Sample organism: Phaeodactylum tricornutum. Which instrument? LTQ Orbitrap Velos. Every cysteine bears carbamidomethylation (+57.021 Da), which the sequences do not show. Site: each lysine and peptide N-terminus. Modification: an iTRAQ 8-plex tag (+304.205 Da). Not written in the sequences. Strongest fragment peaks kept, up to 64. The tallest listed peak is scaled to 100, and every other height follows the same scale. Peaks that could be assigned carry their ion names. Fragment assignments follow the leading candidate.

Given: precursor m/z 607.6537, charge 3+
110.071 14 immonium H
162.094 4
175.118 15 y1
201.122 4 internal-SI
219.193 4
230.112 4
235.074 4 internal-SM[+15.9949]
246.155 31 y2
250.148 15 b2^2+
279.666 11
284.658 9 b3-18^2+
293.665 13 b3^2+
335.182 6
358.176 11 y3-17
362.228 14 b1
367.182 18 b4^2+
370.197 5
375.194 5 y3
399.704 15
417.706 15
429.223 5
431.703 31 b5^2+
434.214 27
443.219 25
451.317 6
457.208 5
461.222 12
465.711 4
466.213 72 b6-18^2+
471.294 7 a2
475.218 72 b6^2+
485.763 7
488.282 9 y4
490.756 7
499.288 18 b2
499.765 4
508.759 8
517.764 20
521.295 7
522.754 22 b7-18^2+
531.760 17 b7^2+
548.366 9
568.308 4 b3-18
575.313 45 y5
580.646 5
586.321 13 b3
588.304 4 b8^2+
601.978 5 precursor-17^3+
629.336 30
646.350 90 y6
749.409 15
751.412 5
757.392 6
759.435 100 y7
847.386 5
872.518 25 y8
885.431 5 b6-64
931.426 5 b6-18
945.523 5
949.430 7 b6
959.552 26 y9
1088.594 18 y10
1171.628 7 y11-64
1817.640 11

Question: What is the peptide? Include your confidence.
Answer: GHSM[+15.9949]ESILASIEAR
Confidence in the match: secure, 99%

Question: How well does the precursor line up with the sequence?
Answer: The calculated value is m/z 607.6541, and the resulting error is -0.7 ppm.

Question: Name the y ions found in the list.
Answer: y1, y2, y3, y4, y5, y6, y7, y8, y9 and y10.

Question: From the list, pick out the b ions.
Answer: b1, b2, b3, b4, b5, b6, b7 and b8.